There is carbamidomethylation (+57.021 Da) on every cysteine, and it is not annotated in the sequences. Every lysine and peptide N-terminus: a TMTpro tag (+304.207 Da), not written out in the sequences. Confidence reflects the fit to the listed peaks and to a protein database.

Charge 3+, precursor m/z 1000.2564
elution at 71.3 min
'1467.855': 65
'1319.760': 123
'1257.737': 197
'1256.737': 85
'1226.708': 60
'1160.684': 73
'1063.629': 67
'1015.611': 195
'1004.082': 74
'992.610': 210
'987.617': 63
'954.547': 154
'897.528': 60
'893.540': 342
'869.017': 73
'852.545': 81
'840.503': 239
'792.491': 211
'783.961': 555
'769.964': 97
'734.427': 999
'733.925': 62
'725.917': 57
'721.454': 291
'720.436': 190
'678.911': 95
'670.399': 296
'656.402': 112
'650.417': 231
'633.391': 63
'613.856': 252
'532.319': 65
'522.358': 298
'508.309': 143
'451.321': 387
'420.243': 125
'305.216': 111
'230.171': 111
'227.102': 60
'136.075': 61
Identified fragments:
451.321 → y1
522.358 → y2
650.417 → y3
721.454 → y4
792.491 → y5
893.540 → y6
992.610 → y7
1319.760 → y11
420.243 → b1
852.545 → b2
1015.611 → b3
508.309 → b3++
1226.708 → b5
613.856 → b5++
670.399 → b6++
1467.855 → b7
734.427 → b7++
783.961 → b8++
840.503 → b9++
869.017 → b10++
897.528 → b11++
954.547 → b12++
1004.082 → b13++
633.391 → y3-NH3
725.917 → b7-NH3++
987.617 → a3
136.075 → Imm-Y
305.216 → tag ion
Proposed peptide: DKYPNLQVIGGNVVTAAQAK, probability 99%
Bond coverage: 18 of 19
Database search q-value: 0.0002
Neutral mass: 2997.747 Da
Order not fixed by the main ion series: P4-N5

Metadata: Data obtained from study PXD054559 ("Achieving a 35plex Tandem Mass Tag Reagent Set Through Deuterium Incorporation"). Organism(s): Homo sapiens. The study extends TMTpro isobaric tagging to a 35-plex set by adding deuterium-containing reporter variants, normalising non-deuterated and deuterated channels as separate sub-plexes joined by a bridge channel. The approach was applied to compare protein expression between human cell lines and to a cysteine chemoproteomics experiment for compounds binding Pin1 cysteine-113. Proteins were subjected to digestion with trypsin. Fragmentation technique: HCD.